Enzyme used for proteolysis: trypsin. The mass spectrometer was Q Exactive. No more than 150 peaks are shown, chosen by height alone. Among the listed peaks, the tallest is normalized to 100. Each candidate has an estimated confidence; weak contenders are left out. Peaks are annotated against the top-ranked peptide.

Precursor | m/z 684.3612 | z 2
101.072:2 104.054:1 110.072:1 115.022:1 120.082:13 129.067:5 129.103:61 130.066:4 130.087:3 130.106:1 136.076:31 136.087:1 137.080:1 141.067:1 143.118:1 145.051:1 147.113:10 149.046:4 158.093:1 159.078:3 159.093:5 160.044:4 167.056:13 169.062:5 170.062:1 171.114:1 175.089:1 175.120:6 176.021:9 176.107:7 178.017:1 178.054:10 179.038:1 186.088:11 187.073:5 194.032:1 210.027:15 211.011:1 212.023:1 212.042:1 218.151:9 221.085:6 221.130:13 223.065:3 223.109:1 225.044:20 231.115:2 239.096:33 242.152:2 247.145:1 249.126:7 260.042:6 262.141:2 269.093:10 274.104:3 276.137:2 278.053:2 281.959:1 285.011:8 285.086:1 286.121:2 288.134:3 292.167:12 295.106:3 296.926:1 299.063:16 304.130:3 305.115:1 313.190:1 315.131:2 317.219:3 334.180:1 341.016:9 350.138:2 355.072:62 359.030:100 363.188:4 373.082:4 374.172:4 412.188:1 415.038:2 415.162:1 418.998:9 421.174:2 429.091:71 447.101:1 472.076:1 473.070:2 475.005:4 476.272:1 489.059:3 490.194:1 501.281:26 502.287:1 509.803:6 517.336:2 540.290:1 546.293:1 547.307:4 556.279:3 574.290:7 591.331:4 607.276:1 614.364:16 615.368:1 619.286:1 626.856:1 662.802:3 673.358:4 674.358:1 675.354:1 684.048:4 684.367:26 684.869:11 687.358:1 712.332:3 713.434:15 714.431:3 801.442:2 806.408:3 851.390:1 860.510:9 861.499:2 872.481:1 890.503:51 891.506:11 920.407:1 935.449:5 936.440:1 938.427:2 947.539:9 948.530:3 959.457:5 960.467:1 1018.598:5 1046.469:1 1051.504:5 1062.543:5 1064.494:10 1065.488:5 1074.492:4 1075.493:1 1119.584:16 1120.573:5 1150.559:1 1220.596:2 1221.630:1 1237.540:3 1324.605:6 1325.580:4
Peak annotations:
y1 +K: 147.113
y2 +A: 218.151
y3 +V: 317.219
y5 +SL: 517.336
y8 +PFE: 890.503
y9 +K: 1018.598
y9++: 509.803
y10++ +Y: 591.331
y11++ +A: 626.856
b2 +DA: 187.073
b3 +Y: 350.138
b7: 851.390
b8 +S: 938.427
b9 +L: 1051.504
b11 +VA: 1221.630
y1-H2O: 129.103
y1-NH3: 130.087
y8-H2O: 872.481
b2-H2O: 169.062
a2: 159.078
prec++: 684.367
immonium F: 120.082
immonium Y: 136.076
y1-H2O M+1: 130.106
immonium Y M+1: 137.080
prec++ M+1: 684.869
y8 M+1: 891.506
Assignment: DAYKPFESLVAK (0.99)
Mods: none
Share of listed intensity explained: 26%
Bond coverage: 9 of 11
Measured neutral mass: 1366.708 Da
Order not fixed by the main ion series: P5-E7